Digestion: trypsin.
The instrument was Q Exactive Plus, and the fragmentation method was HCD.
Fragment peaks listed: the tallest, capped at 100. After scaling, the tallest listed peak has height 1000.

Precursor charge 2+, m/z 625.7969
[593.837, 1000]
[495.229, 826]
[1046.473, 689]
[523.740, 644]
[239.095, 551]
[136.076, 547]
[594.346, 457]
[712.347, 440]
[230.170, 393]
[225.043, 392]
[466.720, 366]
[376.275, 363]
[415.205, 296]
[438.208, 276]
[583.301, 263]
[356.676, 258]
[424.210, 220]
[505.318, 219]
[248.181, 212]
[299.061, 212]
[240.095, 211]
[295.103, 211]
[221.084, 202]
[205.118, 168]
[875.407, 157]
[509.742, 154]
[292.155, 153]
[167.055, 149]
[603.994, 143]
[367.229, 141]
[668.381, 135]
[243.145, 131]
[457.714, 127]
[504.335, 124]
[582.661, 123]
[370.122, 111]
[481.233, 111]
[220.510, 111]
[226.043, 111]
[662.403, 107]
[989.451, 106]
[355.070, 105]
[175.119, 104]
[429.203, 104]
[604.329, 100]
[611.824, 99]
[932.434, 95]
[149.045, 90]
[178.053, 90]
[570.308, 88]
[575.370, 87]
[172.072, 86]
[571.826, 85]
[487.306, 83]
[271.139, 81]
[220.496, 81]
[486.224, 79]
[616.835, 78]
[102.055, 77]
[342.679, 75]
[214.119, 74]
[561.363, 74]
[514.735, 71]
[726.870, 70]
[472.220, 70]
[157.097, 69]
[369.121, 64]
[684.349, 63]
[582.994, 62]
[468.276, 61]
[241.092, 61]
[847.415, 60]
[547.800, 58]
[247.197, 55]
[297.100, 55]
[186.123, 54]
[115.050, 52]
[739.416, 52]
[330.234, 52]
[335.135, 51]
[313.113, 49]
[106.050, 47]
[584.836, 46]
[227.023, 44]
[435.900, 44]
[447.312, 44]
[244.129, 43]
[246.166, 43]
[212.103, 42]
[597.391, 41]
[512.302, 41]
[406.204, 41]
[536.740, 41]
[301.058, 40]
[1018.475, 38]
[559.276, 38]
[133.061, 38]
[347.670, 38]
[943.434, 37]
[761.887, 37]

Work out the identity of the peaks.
[(102.06, "immonium E"), (106.05, "y1"), (136.08, "immonium Y"), (172.07, "internal GGG"), (205.12, "y2"), (214.12, "internal GGV"), (230.17, "whole tag"), (244.13, "y3-H2O"), (271.14, "internal GGGV"), (335.14, "internal YGGG"), (367.23, "b1"), (429.20, "b5-H2O^2"), (438.21, "b5^2"), (457.71, "b6-H2O^2"), (466.72, "b6^2"), (468.28, "b2"), (486.22, "b7-H2O^2"), (495.23, "b7^2"), (514.74, "b8-H2O^2"), (523.74, "b8^2"), (583.30, "b3"), (684.35, "a4"), (712.35, "b4"), (847.42, "a5"), (875.41, "b5"), (932.43, "b6"), (989.45, "b7"), (1018.48, "a8"), (1046.47, "b8")]

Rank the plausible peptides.
[TMT6plex]-HTDEYGGGVS
Estimated confidence: 99%

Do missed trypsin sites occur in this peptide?
No site was missed.

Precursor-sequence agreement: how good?
The calculated m/z equals 625.7962; accordingly, the error equals +1.2 ppm.

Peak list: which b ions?
b1, b2, b3, b4, b5, b6, b7 and b8.